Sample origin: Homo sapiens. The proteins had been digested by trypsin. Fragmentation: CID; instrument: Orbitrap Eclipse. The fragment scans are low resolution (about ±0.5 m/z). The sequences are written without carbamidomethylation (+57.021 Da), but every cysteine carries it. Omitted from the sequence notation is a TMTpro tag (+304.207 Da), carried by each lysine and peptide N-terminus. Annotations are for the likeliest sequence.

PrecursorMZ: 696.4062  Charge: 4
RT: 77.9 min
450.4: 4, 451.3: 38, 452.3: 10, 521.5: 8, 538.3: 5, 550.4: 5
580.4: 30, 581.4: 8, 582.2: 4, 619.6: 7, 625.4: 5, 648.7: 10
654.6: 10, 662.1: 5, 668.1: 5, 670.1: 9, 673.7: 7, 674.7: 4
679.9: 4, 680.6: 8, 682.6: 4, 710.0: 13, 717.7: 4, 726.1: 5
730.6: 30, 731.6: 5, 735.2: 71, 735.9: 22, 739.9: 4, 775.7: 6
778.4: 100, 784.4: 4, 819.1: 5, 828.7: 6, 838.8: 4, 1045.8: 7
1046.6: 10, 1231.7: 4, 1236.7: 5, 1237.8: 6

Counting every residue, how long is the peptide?
16 residues.

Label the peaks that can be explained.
[(451.3, "y1 +K"), (580.4, "y2 +E"), (775.7, "y11++"), (730.6, "b7++"), (828.7, "b9++ +PV"), (654.6, "b12+++ +SMS"), (1045.8, "b13++ +E"), (735.2, "b14+++ +L"), (778.4, "b15+++ +E"), (710.0, "y10-H2O++"), (648.7, "b12-H2O+++ or b12-NH3+++"), (452.3, "y1 isotope"), (581.4, "y2 isotope")]

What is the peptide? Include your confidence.
LKDHMLIPVSMSELEK
Certainty: very high
Alternative assignments: none close

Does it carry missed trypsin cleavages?
Uncut after K2; total 1.

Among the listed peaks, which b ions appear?
b7, b9, b12, b13, b14 and b15.

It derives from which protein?
N(G),N(G)-dimethylarginine dimethylaminohydrolase 1 (DDAH1, O94760), residues 252 to 267.